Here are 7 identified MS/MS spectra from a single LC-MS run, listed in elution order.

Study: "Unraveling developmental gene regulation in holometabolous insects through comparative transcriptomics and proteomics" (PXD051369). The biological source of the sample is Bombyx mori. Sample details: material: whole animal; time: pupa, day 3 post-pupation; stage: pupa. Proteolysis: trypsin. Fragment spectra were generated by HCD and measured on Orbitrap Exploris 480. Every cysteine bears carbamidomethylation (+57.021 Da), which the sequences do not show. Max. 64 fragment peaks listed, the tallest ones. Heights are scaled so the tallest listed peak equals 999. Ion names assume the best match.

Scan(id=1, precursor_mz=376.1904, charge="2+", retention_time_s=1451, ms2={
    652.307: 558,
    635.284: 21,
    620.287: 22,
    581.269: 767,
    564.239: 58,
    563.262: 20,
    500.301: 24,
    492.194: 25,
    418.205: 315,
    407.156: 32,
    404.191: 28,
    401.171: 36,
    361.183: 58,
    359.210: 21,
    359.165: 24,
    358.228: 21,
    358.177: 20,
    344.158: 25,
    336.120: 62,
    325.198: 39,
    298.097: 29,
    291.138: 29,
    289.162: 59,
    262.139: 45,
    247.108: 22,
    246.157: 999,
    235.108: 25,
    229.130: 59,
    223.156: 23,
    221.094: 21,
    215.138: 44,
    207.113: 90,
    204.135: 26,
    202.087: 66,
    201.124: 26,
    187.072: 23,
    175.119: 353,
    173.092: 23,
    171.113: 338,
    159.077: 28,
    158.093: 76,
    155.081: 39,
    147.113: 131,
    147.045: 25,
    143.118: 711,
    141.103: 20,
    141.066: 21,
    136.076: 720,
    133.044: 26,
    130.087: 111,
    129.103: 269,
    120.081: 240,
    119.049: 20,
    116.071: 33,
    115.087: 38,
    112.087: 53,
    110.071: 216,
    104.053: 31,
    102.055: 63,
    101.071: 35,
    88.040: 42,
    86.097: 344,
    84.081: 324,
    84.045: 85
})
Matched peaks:
y1 +R: 175.12
y2 +A: 246.16
y3 +D: 361.18
y4 +G: 418.21
y5 +Y: 581.27
y5^2: 291.14
y6 +A: 652.31
b2 +VA: 171.11
y1-NH3: 158.09
y2-NH3: 229.13
y3-NH3: 344.16
y5-H2O: 563.26
y5-NH3: 564.24
y6-NH3: 635.28
a2: 143.12
int(DA-CO): 159.08
int(DA): 187.07
int(AY-CO): 207.11
int(YG): 221.09
int(AY): 235.11
int(YGD): 336.12
int(AYGD): 407.16
imm(D): 88.04
imm(R-NH3): 112.09
imm(Y): 136.08
Best hit: VAYGDAR
Probability: 99%
Bonds covered: 6 of 6
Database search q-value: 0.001

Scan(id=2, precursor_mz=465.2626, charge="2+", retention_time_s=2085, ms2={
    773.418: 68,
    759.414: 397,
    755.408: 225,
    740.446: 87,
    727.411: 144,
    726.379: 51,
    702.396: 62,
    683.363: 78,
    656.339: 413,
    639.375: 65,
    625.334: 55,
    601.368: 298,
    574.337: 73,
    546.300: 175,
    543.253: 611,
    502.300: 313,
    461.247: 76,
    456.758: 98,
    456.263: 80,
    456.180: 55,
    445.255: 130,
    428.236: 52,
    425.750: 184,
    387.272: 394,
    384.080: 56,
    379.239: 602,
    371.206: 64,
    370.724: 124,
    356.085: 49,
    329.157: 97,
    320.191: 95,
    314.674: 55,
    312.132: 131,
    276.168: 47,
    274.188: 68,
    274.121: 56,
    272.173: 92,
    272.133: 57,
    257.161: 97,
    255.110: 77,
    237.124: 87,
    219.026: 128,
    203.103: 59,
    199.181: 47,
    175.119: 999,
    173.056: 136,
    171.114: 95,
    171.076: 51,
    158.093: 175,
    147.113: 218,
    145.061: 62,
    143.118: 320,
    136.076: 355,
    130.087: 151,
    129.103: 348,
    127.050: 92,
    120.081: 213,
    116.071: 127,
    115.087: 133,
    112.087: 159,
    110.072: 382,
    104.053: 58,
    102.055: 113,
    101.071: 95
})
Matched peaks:
y1 +R: 175.12
y2 +V: 274.19
y3 +I: 387.27
y4 +D: 502.30
y5 +V: 601.37
y6^2 +R: 379.24
b2 +GD: 173.06
b3 +R: 329.16
b5 +VD: 543.25
b5^2: 272.13
b6 +I: 656.34
b7 +V: 755.41
y1-NH3: 158.09
y2-NH3: 257.16
y6-NH3: 740.45
y6-NH3^2: 370.72
y7-NH3^2: 428.24
b3-NH3: 312.13
a2: 145.06
a7: 727.41
p-H2O^2: 456.26
int(DRV): 371.21
imm(R-NH3): 112.09
Best hit: GDRVDIVR
Probability: 99%
Bonds covered: 6 of 7
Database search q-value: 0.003

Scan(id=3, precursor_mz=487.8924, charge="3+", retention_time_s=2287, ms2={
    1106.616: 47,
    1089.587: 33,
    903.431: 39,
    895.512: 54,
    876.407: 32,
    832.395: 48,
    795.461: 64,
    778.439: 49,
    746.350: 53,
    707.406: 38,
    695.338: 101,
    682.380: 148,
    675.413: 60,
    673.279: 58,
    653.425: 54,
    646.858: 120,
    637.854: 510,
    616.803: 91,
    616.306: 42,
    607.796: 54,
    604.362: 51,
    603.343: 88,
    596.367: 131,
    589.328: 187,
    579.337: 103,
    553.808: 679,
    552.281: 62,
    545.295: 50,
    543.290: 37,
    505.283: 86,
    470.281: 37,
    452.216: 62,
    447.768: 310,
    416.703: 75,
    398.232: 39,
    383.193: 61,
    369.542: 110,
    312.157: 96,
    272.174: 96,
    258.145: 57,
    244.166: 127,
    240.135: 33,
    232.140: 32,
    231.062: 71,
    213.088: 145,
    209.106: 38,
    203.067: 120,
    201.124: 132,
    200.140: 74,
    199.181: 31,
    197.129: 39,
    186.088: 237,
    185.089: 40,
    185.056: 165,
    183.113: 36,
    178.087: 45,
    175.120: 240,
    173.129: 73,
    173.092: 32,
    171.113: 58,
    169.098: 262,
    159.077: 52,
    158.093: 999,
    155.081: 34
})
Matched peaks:
y6: 695.34
y7 +H: 832.40
y7^2: 416.70
y8 +A: 903.43
y8^2: 452.22
y10^2 +SI: 552.28
y11^2 +Q: 616.31
b2 +DD: 231.06
y2-NH3: 258.15
y11-NH3^2: 607.80
a2: 203.07
Best hit: DDQSIAHGESFQK
Probability: 90%
Bonds covered: 5 of 12
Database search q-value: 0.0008

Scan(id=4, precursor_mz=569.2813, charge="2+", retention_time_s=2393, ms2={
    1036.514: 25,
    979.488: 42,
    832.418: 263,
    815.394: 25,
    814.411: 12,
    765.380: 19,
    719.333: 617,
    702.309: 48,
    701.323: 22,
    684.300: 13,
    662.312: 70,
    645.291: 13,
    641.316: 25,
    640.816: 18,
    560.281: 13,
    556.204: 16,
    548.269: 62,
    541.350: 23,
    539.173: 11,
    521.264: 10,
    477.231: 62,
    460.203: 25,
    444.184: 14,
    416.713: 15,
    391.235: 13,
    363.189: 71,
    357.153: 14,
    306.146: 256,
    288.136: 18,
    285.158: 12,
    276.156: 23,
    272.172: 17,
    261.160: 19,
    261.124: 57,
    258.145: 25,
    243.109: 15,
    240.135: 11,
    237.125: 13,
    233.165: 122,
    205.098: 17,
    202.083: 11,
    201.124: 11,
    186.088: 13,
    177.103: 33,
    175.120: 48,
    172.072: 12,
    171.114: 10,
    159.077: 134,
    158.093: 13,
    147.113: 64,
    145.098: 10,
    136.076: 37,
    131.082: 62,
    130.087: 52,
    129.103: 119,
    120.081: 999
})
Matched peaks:
y1 +K: 147.11
y2 +E: 276.16
y3 +S: 363.19
y4 +N: 477.23
y5 +A: 548.27
y6 +N: 662.31
y7 +G: 719.33
y8 +I: 832.42
y8^2: 416.71
y9 +F: 979.49
y10 +G: 1036.51
b2 +TG: 159.08
b3 +F: 306.15
y1-H2O: 129.10
y1-NH3: 130.09
y2-H2O: 258.15
y4-NH3: 460.20
y6-NH3: 645.29
y7-H2O: 701.32
y7-NH3: 702.31
y8-H2O: 814.41
y8-NH3: 815.39
b3-H2O: 288.14
a2: 131.08
p-H2O^2: 560.28
int(NA-CO): 158.09
int(IG): 171.11
int(GN): 172.07
int(GF-CO): 177.10
int(NA): 186.09
int(NS): 202.08
int(GF): 205.10
int(FI-CO): 233.17
int(GNA): 243.11
int(FI): 261.16
int(IGN): 285.16
int(GNAN): 357.15
imm(F): 120.08
Best hit: TGFIGNANSEK
Probability: 99%
Bonds covered: 10 of 10
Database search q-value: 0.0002

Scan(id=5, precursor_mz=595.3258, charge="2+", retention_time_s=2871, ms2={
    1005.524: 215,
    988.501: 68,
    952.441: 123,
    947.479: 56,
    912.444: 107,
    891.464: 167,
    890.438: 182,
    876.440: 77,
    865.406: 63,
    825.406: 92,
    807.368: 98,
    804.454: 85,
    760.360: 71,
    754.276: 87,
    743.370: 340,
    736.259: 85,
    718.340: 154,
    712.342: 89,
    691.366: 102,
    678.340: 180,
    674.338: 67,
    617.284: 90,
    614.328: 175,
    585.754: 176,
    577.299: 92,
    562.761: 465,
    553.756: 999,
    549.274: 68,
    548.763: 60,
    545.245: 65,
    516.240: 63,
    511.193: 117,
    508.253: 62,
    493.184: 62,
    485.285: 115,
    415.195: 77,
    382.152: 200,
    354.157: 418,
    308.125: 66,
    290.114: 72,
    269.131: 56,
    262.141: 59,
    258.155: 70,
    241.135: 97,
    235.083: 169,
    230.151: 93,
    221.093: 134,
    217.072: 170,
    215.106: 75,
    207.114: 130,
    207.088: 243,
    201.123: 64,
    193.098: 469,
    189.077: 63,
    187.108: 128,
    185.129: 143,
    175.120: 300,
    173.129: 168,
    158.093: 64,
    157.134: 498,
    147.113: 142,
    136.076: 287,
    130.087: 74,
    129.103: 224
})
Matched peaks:
y1 +K: 147.11
y2 +D: 262.14
y6: 691.37
y7 +L: 804.45
y9 +NS: 1005.52
b2 +AI: 185.13
y1-H2O: 129.10
y1-NH3: 130.09
y6-NH3: 674.34
y9-NH3: 988.50
a2: 157.13
Best hit: AINSLQTTVDK
Probability: 99%
Bonds covered: 5 of 10
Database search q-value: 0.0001

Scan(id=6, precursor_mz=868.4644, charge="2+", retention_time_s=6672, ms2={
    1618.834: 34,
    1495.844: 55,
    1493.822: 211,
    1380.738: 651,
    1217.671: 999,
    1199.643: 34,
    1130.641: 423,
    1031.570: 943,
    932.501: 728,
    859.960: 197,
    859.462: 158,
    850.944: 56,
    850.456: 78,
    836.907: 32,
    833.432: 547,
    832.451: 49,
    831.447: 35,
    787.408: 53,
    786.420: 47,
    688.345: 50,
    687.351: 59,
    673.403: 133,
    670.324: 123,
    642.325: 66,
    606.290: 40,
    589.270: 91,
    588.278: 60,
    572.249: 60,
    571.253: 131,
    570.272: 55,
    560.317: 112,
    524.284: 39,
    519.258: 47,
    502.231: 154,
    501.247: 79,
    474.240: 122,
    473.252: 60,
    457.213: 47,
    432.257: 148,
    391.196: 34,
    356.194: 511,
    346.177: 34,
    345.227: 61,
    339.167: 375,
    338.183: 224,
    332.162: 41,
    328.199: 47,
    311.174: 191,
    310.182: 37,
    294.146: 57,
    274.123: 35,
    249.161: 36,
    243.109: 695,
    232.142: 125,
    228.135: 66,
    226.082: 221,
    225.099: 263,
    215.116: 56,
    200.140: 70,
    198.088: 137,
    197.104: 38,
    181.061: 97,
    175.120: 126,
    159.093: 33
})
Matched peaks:
y1 +R: 175.12
y2 +G: 232.14
y3 +L: 345.23
y4 +S: 432.26
y5 +Q: 560.32
y6 +L: 673.40
y7 +C: 833.43
y8 +V: 932.50
y9 +V: 1031.57
y10 +V: 1130.64
y11 +S: 1217.67
y12 +Y: 1380.74
y13 +L: 1493.82
b2 +QN: 243.11
b3 +L: 356.19
b4 +Y: 519.26
b5 +S: 606.29
b2-H2O: 225.10
b2-NH3: 226.08
b3-H2O: 338.18
b3-NH3: 339.17
b4-H2O: 501.25
b4-NH3: 502.23
b5-H2O: 588.28
b6-H2O: 687.35
b7-H2O: 786.42
b7-NH3: 787.41
a2: 215.12
a3: 328.20
p-H2O^2: 859.46
int(NL-CO): 200.14
int(NL): 228.14
int(CL): 274.12
p-H2O^2 iso1: 859.96
Best hit: QNLYSVVVCLQSLGR
Probability: 99%
Bonds covered: 13 of 14
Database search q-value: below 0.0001

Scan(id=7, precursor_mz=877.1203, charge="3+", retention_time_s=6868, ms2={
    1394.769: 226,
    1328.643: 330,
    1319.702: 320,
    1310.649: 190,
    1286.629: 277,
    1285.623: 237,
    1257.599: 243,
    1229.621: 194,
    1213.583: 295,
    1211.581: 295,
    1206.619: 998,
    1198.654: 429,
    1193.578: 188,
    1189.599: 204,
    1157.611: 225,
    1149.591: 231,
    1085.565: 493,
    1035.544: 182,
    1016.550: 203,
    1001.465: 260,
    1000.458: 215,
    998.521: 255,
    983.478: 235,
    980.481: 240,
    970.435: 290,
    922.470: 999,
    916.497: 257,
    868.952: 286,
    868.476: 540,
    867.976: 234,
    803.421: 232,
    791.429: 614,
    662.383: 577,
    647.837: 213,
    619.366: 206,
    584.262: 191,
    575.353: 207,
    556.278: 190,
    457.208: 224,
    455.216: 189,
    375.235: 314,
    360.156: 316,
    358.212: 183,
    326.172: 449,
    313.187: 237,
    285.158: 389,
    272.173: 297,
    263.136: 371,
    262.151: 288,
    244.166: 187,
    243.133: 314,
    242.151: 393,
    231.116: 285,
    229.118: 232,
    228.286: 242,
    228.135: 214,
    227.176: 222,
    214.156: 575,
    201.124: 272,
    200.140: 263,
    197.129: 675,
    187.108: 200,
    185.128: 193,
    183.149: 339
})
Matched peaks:
y2 +SR: 262.15
y3 +I: 375.24
y5 +SI: 575.35
y6 +S: 662.38
y7 +E: 791.43
y8 +M: 922.47
y9 +L: 1035.54
y10 +N: 1149.59
y11 +G: 1206.62
y12 +L: 1319.70
b2 +QL: 242.15
b9: 983.48
b11 +ID: 1211.58
b12 +V: 1310.65
y3-NH3: 358.21
y11-NH3: 1189.60
b11-H2O: 1193.58
a2: 214.16
int(LGN): 285.16
int(PLD): 326.17
int(PLDE): 455.22
int(PLDEE): 584.26
Best hit: QLPLDEETGIDVLGNLMESSIISR
Probability: 99%
Bonds covered: 13 of 23
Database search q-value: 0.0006